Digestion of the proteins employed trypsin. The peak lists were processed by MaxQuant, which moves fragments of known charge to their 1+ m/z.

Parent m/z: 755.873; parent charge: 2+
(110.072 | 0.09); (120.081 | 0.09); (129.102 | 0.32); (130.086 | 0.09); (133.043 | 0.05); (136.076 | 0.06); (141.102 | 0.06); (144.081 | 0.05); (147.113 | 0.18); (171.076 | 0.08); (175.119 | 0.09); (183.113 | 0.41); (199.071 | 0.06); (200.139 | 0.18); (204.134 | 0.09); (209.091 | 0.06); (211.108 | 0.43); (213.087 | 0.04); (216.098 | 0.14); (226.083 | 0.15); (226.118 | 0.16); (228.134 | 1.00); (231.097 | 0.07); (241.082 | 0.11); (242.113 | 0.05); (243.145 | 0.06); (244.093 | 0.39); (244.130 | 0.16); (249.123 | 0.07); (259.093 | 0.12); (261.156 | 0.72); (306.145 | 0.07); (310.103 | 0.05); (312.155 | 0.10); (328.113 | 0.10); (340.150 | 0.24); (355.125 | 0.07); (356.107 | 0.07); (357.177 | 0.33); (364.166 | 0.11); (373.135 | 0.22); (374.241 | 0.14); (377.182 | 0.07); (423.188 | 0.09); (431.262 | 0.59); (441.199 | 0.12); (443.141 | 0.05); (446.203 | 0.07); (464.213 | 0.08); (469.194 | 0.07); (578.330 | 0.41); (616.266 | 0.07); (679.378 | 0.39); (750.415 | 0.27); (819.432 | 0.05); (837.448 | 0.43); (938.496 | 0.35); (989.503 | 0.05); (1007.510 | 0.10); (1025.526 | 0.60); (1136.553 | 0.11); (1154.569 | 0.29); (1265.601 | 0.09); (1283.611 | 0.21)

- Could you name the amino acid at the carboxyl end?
  K, lysine.

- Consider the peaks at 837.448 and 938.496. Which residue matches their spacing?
  Gap: 101.048 | Match: threonine (T) | Residue mass: 101.048

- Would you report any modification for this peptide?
  None to report.

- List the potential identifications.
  {"LNEESTSATFGINK": 0.99}

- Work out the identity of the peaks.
  228.134 (b2) | 261.156 (y2) | 1025.526 (y10) | 431.262 (y4) | 211.108 (b2-NH3) | 837.448 (y8) | 578.330 (y5) | 244.093 (int. NE) | 679.378 (y6) | 938.496 (y9) | 357.177 (b3) | 129.102 (y1-H2O) | 1154.569 (y11) | 750.415 (y7) | 340.150 (b3-NH3) | 373.135 (int. NEE) | 1283.611 (y12) | 147.113 (y1) | 200.139 (a2) | 244.130 (y2-NH3) | 226.083 (int. NE-H2O) | 216.098 (int. NE-CO) | 374.241 (y3) | 259.093 (int. EE) | 241.082 (int. EE-H2O) | 1136.553 (y11-H2O) | 1007.510 (y10-H2O) | 120.081 (imm(F)) | 1265.601 (y12-H2O) | 130.086 (y1-NH3) | 306.145 (int. TFG) | 231.097 (int. EE-CO) | 249.123 (int. TF) | 377.182 (int. ATFG) | 355.125 (int. NEE-H2O) | 469.194 (b4-NH3) | 243.145 (y2-H2O) | 819.432 (y8-H2O)

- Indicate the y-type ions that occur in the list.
  y1, y2, y3, y4, y5, y6, y7, y8, y9, y10, y11 and y12.

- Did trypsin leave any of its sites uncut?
  Zero.

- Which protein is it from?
  SFRICE_025813 (LOC118264679, A0A2H1W9H6, Spodoptera frugiperda), residues 74 to 87.